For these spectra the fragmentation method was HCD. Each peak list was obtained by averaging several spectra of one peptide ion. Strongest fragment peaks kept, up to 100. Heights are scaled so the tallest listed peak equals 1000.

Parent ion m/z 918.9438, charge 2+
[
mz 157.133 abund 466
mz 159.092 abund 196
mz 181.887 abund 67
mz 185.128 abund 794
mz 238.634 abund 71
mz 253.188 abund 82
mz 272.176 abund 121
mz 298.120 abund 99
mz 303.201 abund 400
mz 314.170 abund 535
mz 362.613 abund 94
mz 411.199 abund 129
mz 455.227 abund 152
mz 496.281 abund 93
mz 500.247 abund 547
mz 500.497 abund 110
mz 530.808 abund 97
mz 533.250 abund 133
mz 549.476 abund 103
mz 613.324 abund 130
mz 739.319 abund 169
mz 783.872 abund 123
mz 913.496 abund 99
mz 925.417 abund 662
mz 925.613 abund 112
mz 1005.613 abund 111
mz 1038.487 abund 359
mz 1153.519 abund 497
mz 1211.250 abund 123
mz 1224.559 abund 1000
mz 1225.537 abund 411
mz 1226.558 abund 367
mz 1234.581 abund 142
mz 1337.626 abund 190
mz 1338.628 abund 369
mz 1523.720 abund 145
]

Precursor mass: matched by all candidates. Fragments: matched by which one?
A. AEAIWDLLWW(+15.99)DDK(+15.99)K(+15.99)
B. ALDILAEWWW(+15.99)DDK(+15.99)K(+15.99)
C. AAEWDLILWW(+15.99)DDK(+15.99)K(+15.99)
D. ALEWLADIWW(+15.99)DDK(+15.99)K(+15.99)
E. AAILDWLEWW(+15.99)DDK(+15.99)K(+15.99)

ALEWLADIWW(+15.99)DDK(+15.99)K(+15.99), listed as D.

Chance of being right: 0.90
Next best: ALEWLADIW(+15.99)WDDK(+15.99)K(+15.99), 0.05
Peak identities under the best match: 739.319 = y5, 925.417 = y6, 1038.487 = y7, 1153.519 = y8, 1224.559 = y9, 1337.626 = y10, 1523.720 = y11, 185.128 = b2, 314.170 = b3, 500.247 = b4, 613.324 = b5, 157.133 = a2, 159.092 = imm W